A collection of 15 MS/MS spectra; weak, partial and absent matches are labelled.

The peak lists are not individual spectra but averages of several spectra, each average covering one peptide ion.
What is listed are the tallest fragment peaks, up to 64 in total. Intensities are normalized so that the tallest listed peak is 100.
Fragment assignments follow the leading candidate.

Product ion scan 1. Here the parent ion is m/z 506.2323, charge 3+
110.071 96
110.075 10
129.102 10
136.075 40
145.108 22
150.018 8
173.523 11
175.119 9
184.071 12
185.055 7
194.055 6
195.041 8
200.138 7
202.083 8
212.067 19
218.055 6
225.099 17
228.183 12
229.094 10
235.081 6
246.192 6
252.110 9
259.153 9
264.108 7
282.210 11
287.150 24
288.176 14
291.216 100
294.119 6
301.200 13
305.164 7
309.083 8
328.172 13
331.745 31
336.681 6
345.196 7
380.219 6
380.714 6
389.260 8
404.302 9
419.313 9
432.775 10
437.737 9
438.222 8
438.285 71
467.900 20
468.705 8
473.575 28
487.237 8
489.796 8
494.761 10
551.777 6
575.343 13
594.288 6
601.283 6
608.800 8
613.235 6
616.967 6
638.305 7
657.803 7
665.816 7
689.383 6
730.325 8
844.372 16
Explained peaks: y1+ +K(+144.10) 291.22; y2+ +F 438.29; y3+ +H 575.34; y3++ 288.18; y4+ +N 689.38; y4++ 345.20; y4-NH3++ 336.68; y8-H3PO4++ 594.29; b3-H3PO4+ 438.22; b4-H3PO4+ 601.28; b5-H3PO4+ 730.33; b6-H3PO4+ 844.37; precursor-H3PO4+++ 473.58; internal NH 252.11; immonium H 110.07; immonium Y 136.08; cleaved tag 145.11
Putative peptide: (+144.10)-SHS(+79.97)YENHFK(+144.10) (moderate, 65%); or (+144.10)-S(+79.97)HSYENHFK(+144.10) (very low, 35%)
The doubt is over which residue is modified.

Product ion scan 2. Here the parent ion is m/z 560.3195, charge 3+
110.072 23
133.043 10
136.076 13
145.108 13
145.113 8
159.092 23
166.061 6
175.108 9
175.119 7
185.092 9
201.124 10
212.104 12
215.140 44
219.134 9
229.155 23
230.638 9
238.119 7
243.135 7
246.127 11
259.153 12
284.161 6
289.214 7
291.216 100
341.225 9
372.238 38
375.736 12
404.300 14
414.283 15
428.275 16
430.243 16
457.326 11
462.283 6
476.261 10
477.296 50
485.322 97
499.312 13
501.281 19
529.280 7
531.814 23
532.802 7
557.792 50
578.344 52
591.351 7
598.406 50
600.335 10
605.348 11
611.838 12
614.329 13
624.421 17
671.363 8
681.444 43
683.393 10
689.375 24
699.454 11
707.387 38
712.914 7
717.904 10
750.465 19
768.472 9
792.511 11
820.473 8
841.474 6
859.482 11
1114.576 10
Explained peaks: y1+ +K(+144.10) 291.22; y2+ +W 477.30; y3+ +T 578.34; y4+ +E 707.39; y5+ +I 820.47; b1+ +(+144.10)-N 259.15; b2+ +I 372.24; b3+ +L 485.32; b4+ +I 598.41; b5+ +T 699.45; b6+ +C(+57.02) 859.48; y2-NH3++ 230.64; y4-H2O+ 689.38; b5-H2O+ 681.44; b6-H2O+ 841.47; a3+ 457.33; internal IT 215.14; internal IE 243.14; immonium C(cam) 133.04; immonium W 159.09; cleaved tag 145.11
Putative peptide: (+144.10)-NILITC(+57.02)IETWK(+144.10) (very high, 99%)

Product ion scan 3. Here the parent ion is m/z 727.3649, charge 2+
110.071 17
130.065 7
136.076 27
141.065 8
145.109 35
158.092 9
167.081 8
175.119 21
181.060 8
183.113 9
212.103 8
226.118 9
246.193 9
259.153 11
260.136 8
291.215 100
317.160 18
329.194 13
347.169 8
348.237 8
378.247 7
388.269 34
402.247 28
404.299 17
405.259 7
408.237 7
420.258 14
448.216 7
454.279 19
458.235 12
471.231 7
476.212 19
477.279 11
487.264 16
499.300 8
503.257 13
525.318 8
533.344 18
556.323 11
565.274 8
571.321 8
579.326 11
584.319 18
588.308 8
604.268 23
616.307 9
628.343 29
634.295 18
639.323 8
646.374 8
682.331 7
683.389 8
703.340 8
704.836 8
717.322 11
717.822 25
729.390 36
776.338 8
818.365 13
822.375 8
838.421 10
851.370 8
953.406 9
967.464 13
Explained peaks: y1+ +R 175.12; y4+ +YQI 579.33; y6+ +C(+57.02)V 838.42; y7+ +E 967.46; b1+ +(+144.10)-N 259.15; b3+ +VE 487.26; b4+ +E 616.31; b5+ +C(+57.02) 776.34; y1-NH3+ 158.09; a4+ 588.31; immonium Y 136.08; cleaved tag 145.11
Putative peptide: (+144.10)-NVEEC(+57.02)VYQIR (high, 90%)

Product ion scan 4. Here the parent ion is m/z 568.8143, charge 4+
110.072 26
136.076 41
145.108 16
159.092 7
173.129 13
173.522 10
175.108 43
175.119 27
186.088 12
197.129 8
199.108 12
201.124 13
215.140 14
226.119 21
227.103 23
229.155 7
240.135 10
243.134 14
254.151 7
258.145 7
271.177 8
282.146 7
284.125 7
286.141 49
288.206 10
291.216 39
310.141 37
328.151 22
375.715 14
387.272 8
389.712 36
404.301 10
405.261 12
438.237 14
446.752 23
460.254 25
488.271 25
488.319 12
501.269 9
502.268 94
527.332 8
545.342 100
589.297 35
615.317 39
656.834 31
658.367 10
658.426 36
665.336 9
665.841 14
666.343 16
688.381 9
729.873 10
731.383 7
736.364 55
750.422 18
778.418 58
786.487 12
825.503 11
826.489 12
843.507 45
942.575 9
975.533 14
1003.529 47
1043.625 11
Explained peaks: y1+ +R 175.12; y2+ +L 288.21; y3+ +V 387.27; y4+ +T 488.32; y5+ +G 545.34; y6+ +L 658.43; y7+ +Q 786.49; y8+ +G 843.51; y9+ +V 942.58; y10+ +T 1043.63; b4+ 665.34; b5+ +L 778.42; b5++ 389.71; b6++ +P 438.24; b7+ +Q 1003.53; b7++ 502.27; b9++ +PE 615.32; b10++ +T 665.84; y2-NH3+ 271.18; y5-H2O+ 527.33; y8-H2O+ 825.50; b10-H2O++ 656.83; a5+ 750.42; a7+ 975.53; internal TV-CO 173.13; internal GQ 186.09; internal PE-CO 199.11; internal TV 201.12; internal PQ 226.12; internal PE 227.10; internal TVG-H2O 240.14; internal TVG 258.15; internal PET-H2O 310.14; internal PET 328.15; cleaved tag 145.11; b10++ 13C 666.34
Putative peptide: (+144.10)-RFC(+57.02)GLPQPETVGQLGTVLR (very high, 99%)

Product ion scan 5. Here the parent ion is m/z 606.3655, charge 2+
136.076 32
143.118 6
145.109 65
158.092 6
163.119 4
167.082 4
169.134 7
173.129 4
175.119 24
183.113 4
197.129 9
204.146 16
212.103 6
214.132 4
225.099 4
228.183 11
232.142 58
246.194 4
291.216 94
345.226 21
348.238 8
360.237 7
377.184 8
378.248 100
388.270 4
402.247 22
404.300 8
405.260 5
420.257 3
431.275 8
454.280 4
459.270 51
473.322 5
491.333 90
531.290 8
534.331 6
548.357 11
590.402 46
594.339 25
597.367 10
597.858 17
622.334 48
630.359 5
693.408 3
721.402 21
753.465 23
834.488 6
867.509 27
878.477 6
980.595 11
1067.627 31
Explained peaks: y1+ +K(+144.10) 291.22; y2+ +S 378.25; y3+ +L 491.33; y4+ +V 590.40; y5+ +Y 753.47; y6+ +N 867.51; y7+ +I 980.60; b1+ +(+144.10)-S 232.14; b2+ +I 345.23; b3+ +N 459.27; b4+ +Y 622.33; b5+ +V 721.40; b6+ +L 834.49; y2-H2O+ 360.24; y3-H2O+ 473.32; a1+ 204.15; a3+ 431.28; a4+ 594.34; a5+ 693.41; precursor-H2O++ 597.37; precursor-NH3++ 597.86; internal NYV 377.18; immonium Y 136.08; cleaved tag 145.11
Putative peptide: (+144.10)-SINYVLSK(+144.10) (very high, 99%)

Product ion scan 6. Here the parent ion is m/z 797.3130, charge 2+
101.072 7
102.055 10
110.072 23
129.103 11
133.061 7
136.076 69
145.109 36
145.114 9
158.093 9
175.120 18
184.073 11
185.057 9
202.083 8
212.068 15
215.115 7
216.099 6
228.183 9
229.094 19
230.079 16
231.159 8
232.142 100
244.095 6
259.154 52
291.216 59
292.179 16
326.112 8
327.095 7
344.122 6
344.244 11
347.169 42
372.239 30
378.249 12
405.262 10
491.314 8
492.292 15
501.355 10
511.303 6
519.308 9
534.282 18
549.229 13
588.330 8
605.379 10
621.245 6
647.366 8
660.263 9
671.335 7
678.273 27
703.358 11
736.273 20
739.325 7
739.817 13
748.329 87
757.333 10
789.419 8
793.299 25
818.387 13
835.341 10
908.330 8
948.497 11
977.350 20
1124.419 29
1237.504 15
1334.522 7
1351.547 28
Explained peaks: y1+ +R 175.12; y2+ +G 232.14; y3+ +D 347.17; y5+ +SD 549.23; y6+ +E 678.27; y7+ +D 793.30; y8+ +D 908.33; b1+ +(+144.10)-N 259.15; b2+ +L 372.24; b3+ +F 519.31; y1-NH3+ 158.09; y2-NH3+ 215.12; y6-H2O+ 660.26; y9-H3PO4+ 977.35; y10-H3PO4+ 1124.42; y11-H3PO4+ 1237.50; b4-H3PO4+ 588.33; b5-H3PO4+ 703.36; b6-H3PO4+ 818.39; a1+ 231.16; a2+ 344.24; a3+ 491.31; precursor-H3PO4++ 748.33; immonium E 102.06; cleaved tag 145.11
Putative peptide: (+144.10)-NLFS(+79.97)DDESDDGR (very high, 99%)

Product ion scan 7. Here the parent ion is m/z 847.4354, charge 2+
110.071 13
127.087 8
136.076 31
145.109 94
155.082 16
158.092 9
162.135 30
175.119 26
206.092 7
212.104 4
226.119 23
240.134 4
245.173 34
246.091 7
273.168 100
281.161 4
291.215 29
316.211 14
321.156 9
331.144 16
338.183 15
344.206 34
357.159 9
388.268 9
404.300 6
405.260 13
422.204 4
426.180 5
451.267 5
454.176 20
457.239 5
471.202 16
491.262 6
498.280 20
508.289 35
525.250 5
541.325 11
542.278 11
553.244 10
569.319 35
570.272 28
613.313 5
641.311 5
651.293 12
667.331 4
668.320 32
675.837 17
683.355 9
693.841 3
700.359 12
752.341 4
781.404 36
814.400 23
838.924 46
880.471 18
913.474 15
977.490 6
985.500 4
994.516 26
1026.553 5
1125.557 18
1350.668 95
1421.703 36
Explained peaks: y1+ +R 175.12; y2+ +Y 338.18; y3+ +L 451.27; y4+ +G 508.29; y5+ +C(+57.02) 668.32; y6+ +L 781.40; y7+ +V 880.47; y8+ +N 994.52; y9+ +M 1125.56; y12+ +PGA 1350.67; y12++ 675.84; y13+ +A 1421.70; b1+ +(+144.10)-Q 273.17; b2+ +A 344.21; b4+ +PG 498.28; b5+ +A 569.32; b6+ +M 700.36; b7+ +N 814.40; b8+ +V 913.47; b9+ +L 1026.55; y1-NH3+ 158.09; y2-NH3+ 321.16; y4-NH3+ 491.26; y5-NH3+ 651.29; y8-NH3+ 977.49; a1+ 245.17; a2+ 316.21; a5+ 541.33; precursor-NH3++ 838.92; internal PG-CO 127.09; internal PG 155.08; internal APG 226.12; internal MN 246.09; internal LC(+57.02)G 331.14; internal PGAM 357.16; internal PGAMN 471.20; internal PGAMNV 570.27; immonium Y 136.08; cleaved tag 145.11
Putative peptide: (+144.10)-QAPGAMNVLC(+57.02)GLYR (very high, 99%)

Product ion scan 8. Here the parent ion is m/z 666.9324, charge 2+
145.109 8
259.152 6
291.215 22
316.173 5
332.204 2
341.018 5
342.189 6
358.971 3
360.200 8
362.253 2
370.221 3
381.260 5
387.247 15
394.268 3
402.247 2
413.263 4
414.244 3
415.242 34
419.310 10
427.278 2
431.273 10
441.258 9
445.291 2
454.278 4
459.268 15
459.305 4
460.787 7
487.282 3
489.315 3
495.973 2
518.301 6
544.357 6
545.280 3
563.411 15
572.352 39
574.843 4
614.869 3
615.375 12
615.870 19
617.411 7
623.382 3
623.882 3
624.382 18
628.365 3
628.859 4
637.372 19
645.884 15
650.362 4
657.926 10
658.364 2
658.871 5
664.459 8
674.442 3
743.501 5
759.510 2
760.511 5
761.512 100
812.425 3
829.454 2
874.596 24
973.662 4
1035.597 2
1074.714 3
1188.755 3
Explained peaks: y1+ +K(+144.10) 291.22; y2+ +K(+144.10) 563.41; y3+ +T 664.46; y4+ +P 761.51; y4++ 381.26; y5+ +I 874.60; y6+ +V 973.66; y7+ +T 1074.71; b1+ +(+144.10)-N 259.15; b2+ +T 360.20; b3+ +V 459.27; b4+ +I 572.35; y4-H2O+ 743.50; b2-H2O+ 342.19; b3-H2O+ 441.26; a2+ 332.20; a3+ 431.27; a4+ 544.36; precursor-H2O++ 657.93; cleaved tag 145.11
Putative peptide: (+144.10)-NTVIPTK(+144.10)K(+144.10) (very high, 99%)

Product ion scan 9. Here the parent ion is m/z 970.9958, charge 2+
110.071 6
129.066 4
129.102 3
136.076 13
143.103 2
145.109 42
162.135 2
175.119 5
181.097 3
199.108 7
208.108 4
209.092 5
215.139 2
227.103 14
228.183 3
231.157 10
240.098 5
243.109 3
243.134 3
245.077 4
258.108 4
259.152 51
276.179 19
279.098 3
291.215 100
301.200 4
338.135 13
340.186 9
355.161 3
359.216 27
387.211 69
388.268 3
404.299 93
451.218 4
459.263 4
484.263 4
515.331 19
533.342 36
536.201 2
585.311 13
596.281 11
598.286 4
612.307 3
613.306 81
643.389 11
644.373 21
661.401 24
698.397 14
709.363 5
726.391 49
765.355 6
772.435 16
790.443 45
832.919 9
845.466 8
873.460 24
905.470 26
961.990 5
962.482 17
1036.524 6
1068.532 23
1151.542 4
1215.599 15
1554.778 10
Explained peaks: y1+ +K(+144.10) 291.22; y2+ +L 404.30; y3+ +E 533.34; y4+ +Q 661.40; y5+ +E 790.44; y6+ +D 905.47; y7+ +Y 1068.53; y8+ +F 1215.60; y11+ +PEL 1554.78; b1+ +(+144.10)-N 259.15; b2+ +Q 387.21; b3+ +P 484.26; b4+ +E 613.31; b5+ +L 726.39; b6+ +F 873.46; b7+ +Y 1036.52; b8+ +D 1151.54; y3-H2O+ 515.33; y4-H2O+ 643.39; y4-NH3+ 644.37; y5-H2O+ 772.44; y12-H2O++ 832.92; b4-NH3+ 596.28; b5-NH3+ 709.36; a1+ 231.16; a2+ 359.22; a4+ 585.31; a5+ 698.40; a6+ 845.47; precursor-H2O++ 961.99; precursor-NH3++ 962.48; internal PE-CO 199.11; internal PE-H2O 209.09; internal EL-CO 215.14; internal PE 227.10; internal EQ-H2O 240.10; internal EL 243.13; internal DE 245.08; internal EQ 258.11; internal YD 279.10; internal PEL 340.19; internal QPE 355.16; internal YDEQ 536.20; internal PELFYD 765.36; immonium Y 136.08; cleaved tag 145.11
Putative peptide: (+144.10)-NQPELFYDEQELK(+144.10) (very high, 99%)

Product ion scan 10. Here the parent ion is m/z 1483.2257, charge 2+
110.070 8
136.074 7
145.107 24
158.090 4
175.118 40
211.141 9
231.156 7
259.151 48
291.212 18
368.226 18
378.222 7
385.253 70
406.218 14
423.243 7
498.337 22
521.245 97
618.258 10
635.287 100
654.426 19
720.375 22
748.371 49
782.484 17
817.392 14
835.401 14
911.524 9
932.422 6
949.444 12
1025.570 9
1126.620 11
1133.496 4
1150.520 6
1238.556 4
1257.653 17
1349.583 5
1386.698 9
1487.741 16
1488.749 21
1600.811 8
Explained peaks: y1+ +R 175.12; y3+ +PL 385.25; y4+ +I 498.34; y6+ +GV 654.43; y7+ +Q 782.48; y8+ +E 911.52; y9+ +N 1025.57; y10+ +T 1126.62; y11+ +M 1257.65; y12+ +E 1386.70; y13+ +T 1487.74; b1+ +(+144.10)-N 259.15; b2+ +F 406.22; b3+ +D 521.25; b4+ +N 635.29; b5+ +L 748.37; b6+ +S 835.40; b7+ +N 949.44; b9+ +SN 1150.52; y1-NH3+ 158.09; y3-NH3+ 368.23; b4-NH3+ 618.26; b6-H2O+ 817.39; b7-NH3+ 932.42; b9-NH3+ 1133.50; a1+ 231.16; a2+ 378.22; a5+ 720.38; internal IP 211.14; cleaved tag 145.11; y13+ 13C 1488.75
Putative peptide: (+144.10)-NFDNLSNSNSQITEMTNEQGVIPLR (very high, 99%)

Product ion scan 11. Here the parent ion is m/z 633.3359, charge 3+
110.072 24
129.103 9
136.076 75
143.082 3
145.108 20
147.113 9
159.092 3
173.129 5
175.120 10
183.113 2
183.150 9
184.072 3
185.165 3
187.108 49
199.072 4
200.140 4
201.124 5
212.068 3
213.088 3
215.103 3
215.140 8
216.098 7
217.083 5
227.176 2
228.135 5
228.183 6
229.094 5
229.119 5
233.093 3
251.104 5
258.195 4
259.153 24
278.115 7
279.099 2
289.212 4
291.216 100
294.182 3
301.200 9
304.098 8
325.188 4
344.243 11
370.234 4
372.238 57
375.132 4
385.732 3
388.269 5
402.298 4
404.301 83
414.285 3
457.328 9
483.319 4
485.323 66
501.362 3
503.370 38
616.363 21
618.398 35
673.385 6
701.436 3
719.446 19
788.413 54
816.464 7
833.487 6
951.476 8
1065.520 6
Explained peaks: y1+ +K(+144.10) 291.22; y2+ +L 404.30; y3+ +V 503.37; y4+ +D 618.40; y5+ +T 719.45; y6+ +N 833.49; b1+ +(+144.10)-N 259.15; b2+ +I 372.24; b3+ +I 485.32; b4+ +M 616.36; b5+ +G 673.39; b6+ +D 788.41; b7+ +Y 951.48; b8+ +N 1065.52; y5-H2O+ 701.44; y6-NH3+ 816.46; a2+ 344.24; a3+ 457.33; internal DV-CO 187.11; internal TD-H2O 199.07; internal DV 215.10; internal NT 216.10; internal TD 217.08; internal II 227.18; internal NN 229.09; internal DY-CO 251.10; internal YN 278.12; internal DY 279.10; internal MGD 304.10; immonium Y 136.08; cleaved tag 145.11
Putative peptide: (+144.10)-NIIMGDYNNTDVLK(+144.10) (very high, 99%)

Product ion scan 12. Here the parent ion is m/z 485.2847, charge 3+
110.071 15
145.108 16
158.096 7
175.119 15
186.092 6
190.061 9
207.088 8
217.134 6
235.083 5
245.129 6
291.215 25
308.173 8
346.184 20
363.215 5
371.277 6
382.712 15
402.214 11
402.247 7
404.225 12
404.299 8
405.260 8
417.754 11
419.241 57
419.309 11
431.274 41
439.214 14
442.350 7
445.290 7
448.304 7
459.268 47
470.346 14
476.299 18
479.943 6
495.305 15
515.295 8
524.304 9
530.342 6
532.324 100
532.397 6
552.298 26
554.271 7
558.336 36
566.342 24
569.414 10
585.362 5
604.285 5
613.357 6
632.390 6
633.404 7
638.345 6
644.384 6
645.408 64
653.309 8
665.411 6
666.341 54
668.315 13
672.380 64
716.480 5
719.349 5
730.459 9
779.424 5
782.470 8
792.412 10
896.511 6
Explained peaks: y1+ +R 175.12; y3+ +PF 419.24; y4+ +L 532.32; y5+ +L 645.41; y6+ +H 782.47; y7+ +N 896.51; b2+ +(+144.10)-SN 346.18; b3+ +I 459.27; b4+ +V 558.34; b5+ +N 672.38; y3-NH3+ 402.21; y4-NH3+ 515.30; b6-NH3+ 792.41; a3+ 431.27; a4+ 530.34; a5+ 644.38; internal PF-CO 217.13; internal PF 245.13; immonium H 110.07; cleaved tag 145.11
Putative peptide: (+144.10)-SNIVNHLLPFR (very high, 99%)

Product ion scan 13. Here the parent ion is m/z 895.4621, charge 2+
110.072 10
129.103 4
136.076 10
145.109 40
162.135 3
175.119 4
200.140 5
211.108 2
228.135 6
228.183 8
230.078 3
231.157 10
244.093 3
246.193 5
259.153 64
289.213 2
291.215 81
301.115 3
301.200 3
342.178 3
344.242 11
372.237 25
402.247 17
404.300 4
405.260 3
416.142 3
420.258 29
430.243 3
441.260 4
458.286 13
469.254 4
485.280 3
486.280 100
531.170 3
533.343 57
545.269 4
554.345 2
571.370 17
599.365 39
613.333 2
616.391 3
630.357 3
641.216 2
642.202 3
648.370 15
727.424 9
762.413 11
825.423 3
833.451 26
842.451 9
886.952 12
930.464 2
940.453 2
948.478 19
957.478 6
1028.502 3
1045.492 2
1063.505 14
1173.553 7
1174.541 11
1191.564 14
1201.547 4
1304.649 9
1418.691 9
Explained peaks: y1+ +K(+144.10) 291.22; y2+ +E 420.26; y3+ +L 533.34; y4+ +D 648.37; y5+ +N 762.41; y6+ +A 833.45; y7+ +D 948.48; y8+ +D 1063.51; y9+ +Q 1191.56; y10+ +I 1304.65; y11+ +N 1418.69; b1+ +(+144.10)-N 259.15; b2+ +I 372.24; b3+ +N 486.28; b4+ +I 599.37; b5+ +Q 727.42; b6+ +D 842.45; b7+ +D 957.48; y2-H2O+ 402.25; y4-H2O+ 630.36; y7-H2O+ 930.46; y8-H2O+ 1045.49; y9-H2O+ 1173.55; y9-NH3+ 1174.54; b3-NH3+ 469.25; b6-NH3+ 825.42; b7-NH3+ 940.45; a1+ 231.16; a2+ 344.24; a3+ 458.29; a4+ 571.37; precursor-NH3++ 886.95; internal IN-CO 200.14; internal IN 228.14; internal ND 230.08; internal QD 244.09; internal DAN 301.12; internal DDAN 416.14; cleaved tag 145.11
Putative peptide: (+144.10)-NINIQDDANDLEK(+144.10) (very high, 99%)

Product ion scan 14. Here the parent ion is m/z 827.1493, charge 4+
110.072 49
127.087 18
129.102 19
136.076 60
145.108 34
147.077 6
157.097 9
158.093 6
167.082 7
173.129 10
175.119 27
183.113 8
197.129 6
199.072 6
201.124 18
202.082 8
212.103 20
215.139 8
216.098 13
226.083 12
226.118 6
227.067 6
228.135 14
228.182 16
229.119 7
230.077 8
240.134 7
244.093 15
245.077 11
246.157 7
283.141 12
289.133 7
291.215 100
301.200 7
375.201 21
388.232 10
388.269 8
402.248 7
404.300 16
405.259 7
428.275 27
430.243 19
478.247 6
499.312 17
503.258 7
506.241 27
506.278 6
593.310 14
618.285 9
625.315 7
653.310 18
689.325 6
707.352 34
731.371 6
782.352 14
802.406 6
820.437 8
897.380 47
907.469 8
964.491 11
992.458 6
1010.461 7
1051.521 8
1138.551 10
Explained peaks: y1+ +R 175.12; y4+ +SLM 506.28; y5+ +S 593.31; y6+ +N 707.35; y7+ +I 820.44; y8+ +S 907.47; y9+ +G 964.49; y10+ +S 1051.52; y11+ +S 1138.55; b1+ +(+144.10)-T 246.16; b2+ +E 375.20; b3+ +M 506.24; b4+ +F 653.31; b5+ +E 782.35; b6+ +D 897.38; b7+ +I 1010.46; b14++ 992.46; y1-NH3+ 158.09; y2-NH3+ 289.13; a3+ 478.25; a4+ 625.32; internal DDK(+144.10) 503.26; internal DDK(+144.10)D 618.29; cleaved tag 145.11
Putative peptide: (+144.10)-TEMFEDINELDDK(+144.10)DALSSGSINSSLMR (very high, 99%)

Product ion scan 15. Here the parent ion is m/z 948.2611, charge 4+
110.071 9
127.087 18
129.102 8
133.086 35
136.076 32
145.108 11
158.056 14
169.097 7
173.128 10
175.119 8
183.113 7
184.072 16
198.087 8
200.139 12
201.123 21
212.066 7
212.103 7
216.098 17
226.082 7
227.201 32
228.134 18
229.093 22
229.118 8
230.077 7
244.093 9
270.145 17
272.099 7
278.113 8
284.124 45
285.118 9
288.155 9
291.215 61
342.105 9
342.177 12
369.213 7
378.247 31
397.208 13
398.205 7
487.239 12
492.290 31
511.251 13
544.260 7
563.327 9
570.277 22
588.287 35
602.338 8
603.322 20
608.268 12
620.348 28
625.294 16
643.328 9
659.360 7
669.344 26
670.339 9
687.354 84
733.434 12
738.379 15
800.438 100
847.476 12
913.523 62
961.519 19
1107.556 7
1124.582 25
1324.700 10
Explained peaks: y1+ +K(+144.10) 291.22; y2+ +S 378.25; y3+ +N 492.29; y4+ +Q 620.35; y5+ +I 733.43; y6+ +N 847.48; y7+ +N 961.52; y8+ +Y 1124.58; y10+ +SI 1324.70; b3+ +(+144.10)-NNN 487.24; b4+ +T 588.29; b5+ +V 687.35; b6+ +I 800.44; b7+ +I 913.52; y4-H2O+ 602.34; y4-NH3+ 603.32; y8-NH3+ 1107.56; b4-H2O+ 570.28; b5-H2O+ 669.34; a5+ 659.36; internal PA 169.10; internal TV-CO 173.13; internal TV-H2O 183.11; internal NT-H2O 198.09; internal LN-CO 200.14; internal TV 201.12; internal NT 216.10; internal LN 228.13; internal NN 229.09; internal DL 229.12; internal ISS-H2O 270.15; internal YN 278.11; internal PAD 284.12; internal ISS 288.16; internal LNN 342.18; internal IPAD 397.21; internal PADLN 511.25; internal PADLNN 625.29; immonium Y 136.08; cleaved tag 145.11; internal IPAD 13C 398.21; b5-H2O+ 13C 670.34
Putative peptide: (+144.10)-NNNTVIIPADLNNISSLISQSLSIYNNIQNSK(+144.10) (high, 90%)

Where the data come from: Sample species: Plasmodium falciparum. The method of fragmentation was HCD.